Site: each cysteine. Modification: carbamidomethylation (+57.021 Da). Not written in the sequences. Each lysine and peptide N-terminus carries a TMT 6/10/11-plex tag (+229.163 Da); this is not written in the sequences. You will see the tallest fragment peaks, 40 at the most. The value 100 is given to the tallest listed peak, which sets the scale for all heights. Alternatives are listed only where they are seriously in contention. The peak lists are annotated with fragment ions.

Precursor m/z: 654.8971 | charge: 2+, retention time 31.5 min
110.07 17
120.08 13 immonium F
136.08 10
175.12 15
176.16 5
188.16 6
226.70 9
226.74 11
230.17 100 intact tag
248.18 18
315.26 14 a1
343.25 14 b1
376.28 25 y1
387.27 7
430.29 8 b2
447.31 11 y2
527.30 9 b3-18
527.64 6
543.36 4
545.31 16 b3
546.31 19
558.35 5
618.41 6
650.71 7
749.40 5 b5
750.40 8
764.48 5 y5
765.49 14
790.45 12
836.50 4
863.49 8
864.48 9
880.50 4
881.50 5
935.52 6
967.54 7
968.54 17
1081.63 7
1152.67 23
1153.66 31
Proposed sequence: ISDFGLAK (more likely than not, 75%); else LSDFGLAK (less likely, 20%)
I/L variants: identical fragment masses.
Observed mass: 1307.780 Da

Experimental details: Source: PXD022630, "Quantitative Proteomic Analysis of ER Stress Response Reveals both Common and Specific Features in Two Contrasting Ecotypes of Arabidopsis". The sample is from Arabidopsis thaliana. The study compares the proteome response to endoplasmic reticulum stress, induced by tunicamycin, in seedlings of two Arabidopsis ecotypes (Col and Ler) differing in stress sensitivity, with a bzip28 bzip60 double mutant in the Col background as a further control. Untreated and treated seedlings were analysed in three biological replicates using TMT isobaric labelling, so each run holds a mix of conditions. Digestion was done with trypsin. Spectra were recorded on Q Exactive using HCD fragmentation.